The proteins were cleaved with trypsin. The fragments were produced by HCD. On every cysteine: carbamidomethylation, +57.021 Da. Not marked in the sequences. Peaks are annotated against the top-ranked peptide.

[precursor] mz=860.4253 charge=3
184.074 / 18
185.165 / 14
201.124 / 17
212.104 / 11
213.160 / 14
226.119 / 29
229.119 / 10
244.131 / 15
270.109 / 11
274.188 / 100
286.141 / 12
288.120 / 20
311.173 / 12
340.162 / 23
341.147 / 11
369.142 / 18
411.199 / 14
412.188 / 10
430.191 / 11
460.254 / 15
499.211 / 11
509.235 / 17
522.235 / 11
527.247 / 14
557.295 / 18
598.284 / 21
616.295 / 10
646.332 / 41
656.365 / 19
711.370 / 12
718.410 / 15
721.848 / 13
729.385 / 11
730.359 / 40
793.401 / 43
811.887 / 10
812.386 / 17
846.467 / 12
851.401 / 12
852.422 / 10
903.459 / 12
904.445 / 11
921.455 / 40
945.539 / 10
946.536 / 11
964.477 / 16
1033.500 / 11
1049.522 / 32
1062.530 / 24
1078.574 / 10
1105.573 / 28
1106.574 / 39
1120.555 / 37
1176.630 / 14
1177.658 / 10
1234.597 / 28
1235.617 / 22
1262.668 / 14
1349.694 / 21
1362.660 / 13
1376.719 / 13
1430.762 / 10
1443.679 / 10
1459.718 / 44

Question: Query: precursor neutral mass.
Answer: The expression (m/z − 1.00728) × 3 evaluates to 2578.254 Da.

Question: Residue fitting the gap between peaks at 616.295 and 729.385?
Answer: Spacing 113.090 -> leucine or isoleucine (L/I), residue mass 113.084.

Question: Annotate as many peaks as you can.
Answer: y2 (274.19), y4 (460.25), y5 (646.33), y6 (793.40), y7 (921.46), y8 (1049.52), y10 (1234.60), y11 (1362.66), y12^2+ (730.36), y13^2+ (811.89), b5 (430.19), b7 (616.30), b8 (729.39), b11 (1120.56), b14 (1459.72), y12-NH3^2+ (721.85), b3-H2O (212.10), b4-H2O (341.15), b5-H2O (412.19), b6-H2O (499.21), b7-H2O (598.28), b8-H2O (711.37), internal-VI-CO (185.17), internal-VE-CO (201.12), internal-VI (213.16), internal-PQ (226.12), internal-VE (229.12), internal-ASE-H2O (270.11), internal-ADV (286.14), internal-ASE (288.12), internal-PQN (340.16), internal-PQNA (411.20), y13^2+ iso1 (812.39)

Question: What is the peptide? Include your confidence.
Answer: AASEASVIVEYPQNAQQFWADVR
Confidence in the match: 99%